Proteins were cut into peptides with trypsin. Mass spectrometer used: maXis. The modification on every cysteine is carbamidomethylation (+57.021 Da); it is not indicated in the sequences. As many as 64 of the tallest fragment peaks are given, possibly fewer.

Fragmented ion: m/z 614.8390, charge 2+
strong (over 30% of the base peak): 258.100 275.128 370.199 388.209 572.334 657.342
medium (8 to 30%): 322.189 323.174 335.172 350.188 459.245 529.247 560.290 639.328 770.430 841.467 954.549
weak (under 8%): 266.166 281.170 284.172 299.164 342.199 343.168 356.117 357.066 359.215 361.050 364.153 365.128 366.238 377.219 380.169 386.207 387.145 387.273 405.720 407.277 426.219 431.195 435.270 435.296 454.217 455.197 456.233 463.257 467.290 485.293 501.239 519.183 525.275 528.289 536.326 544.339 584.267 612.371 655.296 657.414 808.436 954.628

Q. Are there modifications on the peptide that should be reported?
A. No modifications to list.

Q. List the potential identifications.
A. HHIALPPGAMGK, probability 99%

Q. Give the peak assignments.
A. 275.13 [b2], 322.19 [internal HIA], 323.17 [internal PPGA], 335.17 [y3], 370.20 [b3-H2O], 388.21 [b3], 454.22 [internal PPGAM], 459.25 [b4], 544.34 [a5], 560.29 [y6], 572.33 [b5], 657.34 [y7], 770.43 [y8], 841.47 [y9], 954.55 [y10]